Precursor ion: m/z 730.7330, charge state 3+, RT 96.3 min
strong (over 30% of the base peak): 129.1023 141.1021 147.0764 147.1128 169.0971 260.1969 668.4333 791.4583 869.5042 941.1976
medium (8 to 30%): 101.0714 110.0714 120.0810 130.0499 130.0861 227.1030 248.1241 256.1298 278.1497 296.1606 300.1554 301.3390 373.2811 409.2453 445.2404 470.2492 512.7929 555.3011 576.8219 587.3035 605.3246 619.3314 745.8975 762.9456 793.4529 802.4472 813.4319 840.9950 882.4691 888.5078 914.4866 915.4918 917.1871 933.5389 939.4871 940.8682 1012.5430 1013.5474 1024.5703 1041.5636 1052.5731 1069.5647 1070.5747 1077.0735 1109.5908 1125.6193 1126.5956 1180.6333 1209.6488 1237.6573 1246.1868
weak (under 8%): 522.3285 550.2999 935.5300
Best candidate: EGIIHTLIVDNREIPELTQ
Estimated confidence: 90%
Elemental formula: C96H160N26O32; Intensity explained: 17%; Bond coverage: 7 of 18; Order taken from the database: E1-I3, I4-H5, T6-E13, P15-E16
Peaks accounted for:
147.0764 → y1
248.1241 → y2
587.3035 → y5
300.1554 → b3
550.2999 → b5
745.8975 → b13++
802.4472 → b14++
915.4918 → b16++
130.0499 → y1-NH3
1013.5474 → b18-H2O++
101.0714 → imm(Q)
110.0714 → imm(H)

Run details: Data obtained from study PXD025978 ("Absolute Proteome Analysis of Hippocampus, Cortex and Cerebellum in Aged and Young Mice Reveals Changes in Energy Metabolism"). Biological source: Mus musculus. Experimental condition: strain: C57BL/10J; extract: SDS lysate, MED FASP LysC and trypsin digest. For digestion, trypsin was used. Acquisition details: instrument Q Exactive HF, fragmentation HCD.